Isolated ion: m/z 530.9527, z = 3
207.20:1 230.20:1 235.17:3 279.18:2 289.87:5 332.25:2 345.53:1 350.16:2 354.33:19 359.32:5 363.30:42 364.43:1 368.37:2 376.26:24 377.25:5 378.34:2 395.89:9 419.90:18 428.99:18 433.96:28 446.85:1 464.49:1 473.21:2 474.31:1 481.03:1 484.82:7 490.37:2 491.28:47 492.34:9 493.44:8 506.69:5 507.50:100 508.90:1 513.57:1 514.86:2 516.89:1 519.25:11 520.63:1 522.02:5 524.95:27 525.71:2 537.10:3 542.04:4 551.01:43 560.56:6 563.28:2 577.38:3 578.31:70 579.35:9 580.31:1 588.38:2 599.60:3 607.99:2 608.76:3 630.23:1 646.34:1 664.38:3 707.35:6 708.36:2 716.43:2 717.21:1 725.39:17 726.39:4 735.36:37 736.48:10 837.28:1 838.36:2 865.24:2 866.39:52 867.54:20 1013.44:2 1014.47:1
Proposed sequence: [TMT6plex]-FWTAMFSDK[TMT6plex]
Probability correct: 0.99
Formula: C70[13C]8H113N13[15N]2O18S
Theoretical neutral mass: 1589.8318 Da
Precursor mass error: +2.8 ppm
Measured neutral mass: 1589.836 Da
Order not shown by the fragments: W2-T3
Assignments: b6++ at 507.50, y3 at 578.31, b5 at 866.39, y2 at 491.28, b7++ at 551.01, y4++ at 363.30, b4 at 735.36, b5++ at 433.96, parent-H2O+++ at 524.95, y1 at 376.26, b5 M+1 at 867.54, y4-H2O++ at 354.33, y5++ at 428.99, y5-H2O++ at 419.90, y4 at 725.39, b4 M+1 at 736.48, y3 M+1 at 579.35, y2 M+1 at 492.34, b1 at 377.25, y3++ at 289.87, y4 M+1 at 726.39, b3 at 664.38, b4++ at 368.37, b6 at 1013.44, b1 M+1 at 378.34, b6 M+1 at 1014.47

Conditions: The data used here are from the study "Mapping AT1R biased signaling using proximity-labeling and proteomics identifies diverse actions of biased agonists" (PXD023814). Origin (species): Homo sapiens. Sample details: material: cells (streptavidin-enriched proximity-labeled proteins); genotype: doxycycline-inducible AT1R-APEX overexpression; extract: biotin-streptavidin enrichment; method: TMT multiplexed labeling, Orbitrap. Protein digestion was performed with trypsin. These are CID spectra. Low-resolution MS/MS; allow 0.5 m/z on fragment masses.